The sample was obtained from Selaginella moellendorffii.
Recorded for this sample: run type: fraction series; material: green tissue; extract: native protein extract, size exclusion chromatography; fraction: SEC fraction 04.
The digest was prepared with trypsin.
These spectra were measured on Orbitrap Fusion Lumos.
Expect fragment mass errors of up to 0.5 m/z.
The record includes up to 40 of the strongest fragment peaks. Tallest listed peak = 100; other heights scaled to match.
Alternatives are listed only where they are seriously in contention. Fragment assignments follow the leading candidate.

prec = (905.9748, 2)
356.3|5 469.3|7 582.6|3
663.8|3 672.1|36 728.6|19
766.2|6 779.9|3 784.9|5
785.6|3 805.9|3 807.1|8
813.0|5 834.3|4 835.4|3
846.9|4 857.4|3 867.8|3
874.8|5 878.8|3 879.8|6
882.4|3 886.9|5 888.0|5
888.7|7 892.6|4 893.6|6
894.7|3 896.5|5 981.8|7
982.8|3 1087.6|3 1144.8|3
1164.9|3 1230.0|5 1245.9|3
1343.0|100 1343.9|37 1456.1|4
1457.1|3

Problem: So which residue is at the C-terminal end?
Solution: Arginine, R.

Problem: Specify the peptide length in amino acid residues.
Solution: Residues: 15.

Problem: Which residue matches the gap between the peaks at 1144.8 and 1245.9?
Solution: That is a gap of 101.1, so it matches threonine (T) (residue mass 101.0).

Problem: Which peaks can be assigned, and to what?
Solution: [(582.6, "y4"), (867.8, "y7"), (981.8, "y8"), (1144.8, "y9"), (1245.9, "y10"), (672.1, "y11²⁺"), (1456.1, "y12"), (728.6, "y12²⁺"), (356.3, "b3"), (1230.0, "b11"), (1343.0, "y11 or b12"), (982.8, "y8+i"), (1457.1, "y12+i")]

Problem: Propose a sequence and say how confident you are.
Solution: EILLPTYNGEVLM(ox)FR, firm

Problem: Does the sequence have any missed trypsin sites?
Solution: No site was missed.

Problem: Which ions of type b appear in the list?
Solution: b3 and b11.

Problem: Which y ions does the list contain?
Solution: y4, y7, y8, y9, y10, y11 and y12.

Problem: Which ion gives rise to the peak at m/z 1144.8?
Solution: The ion at m/z 1144.8 is y9, corresponding to the last 9 residues (YNGEVLMFR), charge 1+.